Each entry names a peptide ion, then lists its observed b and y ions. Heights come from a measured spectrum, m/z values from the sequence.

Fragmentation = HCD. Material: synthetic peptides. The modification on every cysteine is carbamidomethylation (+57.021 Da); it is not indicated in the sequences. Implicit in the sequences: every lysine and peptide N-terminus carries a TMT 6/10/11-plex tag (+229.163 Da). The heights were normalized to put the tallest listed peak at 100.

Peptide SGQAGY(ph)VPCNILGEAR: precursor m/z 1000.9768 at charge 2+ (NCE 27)
175.12 25 y1
246.16 51 y2
317.20 20 b1
374.22 16 b2
375.20 5 y3
432.22 34 y4
502.28 38 b3
545.30 28 y5
573.32 35 b4
630.34 13 b5
658.39 10 y6
772.43 13 y7
873.37 34 b6
972.44 100 b7
1029.51 81 y9
1128.58 15 y10
1229.52 7 b9
1343.57 5 b10
1428.63 17 y12
1456.65 5 b11
1499.67 12 y13
1569.73 7 b12
1684.75 6 y15
1755.80 9 b14

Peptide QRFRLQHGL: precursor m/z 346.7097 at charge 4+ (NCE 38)
120.08 33 imm(F)
132.10 100 y1
189.12 27 y2
257.67 38 b2²⁺
273.17 38 b4³⁺
310.87 8 b5³⁺
326.18 8 y3
331.20 15 b3²⁺
353.55 51 b6³⁺
358.23 36 b1
399.24 13 b7³⁺
409.25 23 b4²⁺
418.25 5 b8³⁺
465.80 79 b5²⁺
514.33 6 b2
529.82 43 b6²⁺
661.40 12 b3

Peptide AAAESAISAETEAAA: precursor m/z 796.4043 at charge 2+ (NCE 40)
161.09 3 y2
301.21 9 b1
372.24 8 b2
443.28 12 b3
572.32 21 b4
659.36 41 b5
730.39 100 b6
843.48 33 b7
930.51 15 b8
1001.55 4 b9
1130.59 2 b10

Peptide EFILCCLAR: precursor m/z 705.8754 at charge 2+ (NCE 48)
175.12 100 y1
246.16 15 y2
359.21 89 b1
506.28 88 b2
519.27 8 y4
619.37 73 b3
679.30 5 y5
732.45 28 b4
792.39 4 y6
892.48 6 b5
905.47 3 y7
1052.54 5 y8
1165.59 1 b7

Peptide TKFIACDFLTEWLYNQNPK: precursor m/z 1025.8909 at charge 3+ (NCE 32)
376.28 17 y1
473.33 100 y2
474.82 7 b4²⁺
587.37 19 y3
647.87 50 b7²⁺
715.43 13 y4
721.40 39 b8²⁺
777.94 43 b9²⁺
828.47 33 b10²⁺
829.47 35 y5
892.99 94 b11²⁺
986.03 21 b12²⁺
992.54 46 y6
1042.57 23 b13²⁺
1105.62 15 y7